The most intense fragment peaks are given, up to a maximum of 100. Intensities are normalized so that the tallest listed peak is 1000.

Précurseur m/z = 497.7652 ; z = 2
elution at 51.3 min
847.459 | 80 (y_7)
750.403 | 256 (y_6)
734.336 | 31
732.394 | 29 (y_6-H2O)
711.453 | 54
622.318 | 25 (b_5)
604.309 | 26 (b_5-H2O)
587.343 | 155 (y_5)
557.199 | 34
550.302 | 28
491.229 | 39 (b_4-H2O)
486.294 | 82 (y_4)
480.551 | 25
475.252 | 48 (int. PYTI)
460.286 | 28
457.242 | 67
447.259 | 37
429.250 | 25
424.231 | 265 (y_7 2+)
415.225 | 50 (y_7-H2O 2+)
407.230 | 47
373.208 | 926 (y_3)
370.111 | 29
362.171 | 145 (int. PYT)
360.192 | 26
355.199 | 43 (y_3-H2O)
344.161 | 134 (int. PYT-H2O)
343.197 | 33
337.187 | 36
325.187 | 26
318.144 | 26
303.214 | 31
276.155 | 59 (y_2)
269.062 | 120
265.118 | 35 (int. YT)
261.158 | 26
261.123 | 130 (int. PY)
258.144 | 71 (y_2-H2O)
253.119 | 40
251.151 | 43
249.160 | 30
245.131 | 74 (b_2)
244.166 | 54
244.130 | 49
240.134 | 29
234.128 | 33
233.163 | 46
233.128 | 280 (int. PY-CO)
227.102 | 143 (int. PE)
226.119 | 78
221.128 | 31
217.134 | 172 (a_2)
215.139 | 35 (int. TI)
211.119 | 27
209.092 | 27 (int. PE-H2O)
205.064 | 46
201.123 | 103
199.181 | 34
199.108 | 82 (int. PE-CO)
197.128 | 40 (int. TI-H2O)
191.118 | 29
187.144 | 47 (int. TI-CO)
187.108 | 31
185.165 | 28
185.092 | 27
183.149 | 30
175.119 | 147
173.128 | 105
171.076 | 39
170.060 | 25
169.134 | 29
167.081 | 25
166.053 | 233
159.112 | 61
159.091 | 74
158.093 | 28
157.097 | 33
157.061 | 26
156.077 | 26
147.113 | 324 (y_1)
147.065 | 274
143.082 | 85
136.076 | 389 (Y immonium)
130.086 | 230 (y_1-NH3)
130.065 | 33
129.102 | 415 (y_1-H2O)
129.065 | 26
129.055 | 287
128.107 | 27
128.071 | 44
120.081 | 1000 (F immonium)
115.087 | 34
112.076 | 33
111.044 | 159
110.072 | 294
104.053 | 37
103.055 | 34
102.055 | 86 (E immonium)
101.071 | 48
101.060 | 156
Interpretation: FPYTIPEK
Estimated probability: 99%
Other possibilities: none found
Theoretical neutral mass: 993.5171 Da; Mass error: -1.3 ppm; Protein match: Leucine-rich PPR motif-containing protein, mitochondrial (bsf, Q9VJ86); Protein positions: 1369-1376; Taxon: Drosophila melanogaster; Measured neutral mass: 993.516 Da; Stretches of unproven order: none

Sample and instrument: The sample was prepared from Drosophila melanogaster. Protease for the digest: trypsin. Acquisition details: instrument Q Exactive, fragmentation HCD.